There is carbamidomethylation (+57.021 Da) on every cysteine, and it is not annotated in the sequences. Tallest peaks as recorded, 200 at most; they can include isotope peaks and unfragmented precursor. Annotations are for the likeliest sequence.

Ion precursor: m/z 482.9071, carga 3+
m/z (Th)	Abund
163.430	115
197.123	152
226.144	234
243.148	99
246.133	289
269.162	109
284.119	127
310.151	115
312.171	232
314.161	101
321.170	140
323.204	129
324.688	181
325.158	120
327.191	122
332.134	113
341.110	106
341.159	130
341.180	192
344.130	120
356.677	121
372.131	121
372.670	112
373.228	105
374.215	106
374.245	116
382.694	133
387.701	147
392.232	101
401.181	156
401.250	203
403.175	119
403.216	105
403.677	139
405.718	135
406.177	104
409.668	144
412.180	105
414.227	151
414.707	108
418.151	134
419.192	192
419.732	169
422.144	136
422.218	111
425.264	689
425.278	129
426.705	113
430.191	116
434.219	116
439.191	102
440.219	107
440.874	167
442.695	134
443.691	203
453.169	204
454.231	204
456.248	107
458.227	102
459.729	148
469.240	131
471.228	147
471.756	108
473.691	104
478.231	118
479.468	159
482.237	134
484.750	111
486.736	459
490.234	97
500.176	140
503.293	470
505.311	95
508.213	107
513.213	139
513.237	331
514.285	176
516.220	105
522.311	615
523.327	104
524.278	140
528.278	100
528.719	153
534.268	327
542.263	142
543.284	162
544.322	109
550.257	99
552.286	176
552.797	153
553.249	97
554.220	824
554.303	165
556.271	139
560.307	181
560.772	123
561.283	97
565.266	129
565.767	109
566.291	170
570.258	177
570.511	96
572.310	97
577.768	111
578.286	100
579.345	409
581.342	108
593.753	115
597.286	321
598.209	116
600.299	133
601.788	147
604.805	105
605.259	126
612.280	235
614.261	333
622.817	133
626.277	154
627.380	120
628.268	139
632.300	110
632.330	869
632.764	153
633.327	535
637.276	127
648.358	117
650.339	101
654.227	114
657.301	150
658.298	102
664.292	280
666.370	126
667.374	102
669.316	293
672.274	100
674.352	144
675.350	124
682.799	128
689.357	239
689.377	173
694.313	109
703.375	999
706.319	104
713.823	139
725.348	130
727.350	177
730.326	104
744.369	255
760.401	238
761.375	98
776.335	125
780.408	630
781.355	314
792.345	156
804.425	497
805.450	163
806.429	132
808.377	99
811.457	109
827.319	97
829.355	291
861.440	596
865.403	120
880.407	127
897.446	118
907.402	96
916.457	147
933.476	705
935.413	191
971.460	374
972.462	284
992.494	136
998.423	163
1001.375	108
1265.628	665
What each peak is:
mz,ion
425.26,y3+
522.31,y4+
579.35,y5+
666.37,y6+
780.41,y7+
604.81,y11++
310.15,b3+
439.19,b4+
554.22,b5+
781.36,b7+
648.36,y6-H2O+
324.69,y6-H2O++
560.77,y10-NH3++
325.16,b6-H2O++
907.40,b9-H2O+
667.37,y6+ isotope
Best candidate: THAEDLNSGPLHR
Confidence: 0.98
Modifications: none | Precursor error: -1.2 ppm | Intensity explained: 14% | Cleavages seen: 9 of 12 | From protein: Tyrosine-protein kinase Fer (Fer, P70451) | Protein's organism: Mus musculus | Precursor neutral mass: 1445.699 Da | Order taken from the database: T1-H2, L11-R13

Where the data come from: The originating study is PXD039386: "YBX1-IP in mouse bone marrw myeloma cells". The sample material stems from Mus musculus. The sample: material: bone marrow myeloma cells; treatment: immunoprecipitation with anti-YBX1 antibody; extract: YBX1 immunoprecipitate, in-gel trypsin digest. Proteolytic enzyme: trypsin. The spectra come from Q Exactive HF, and fragmentation was by CID.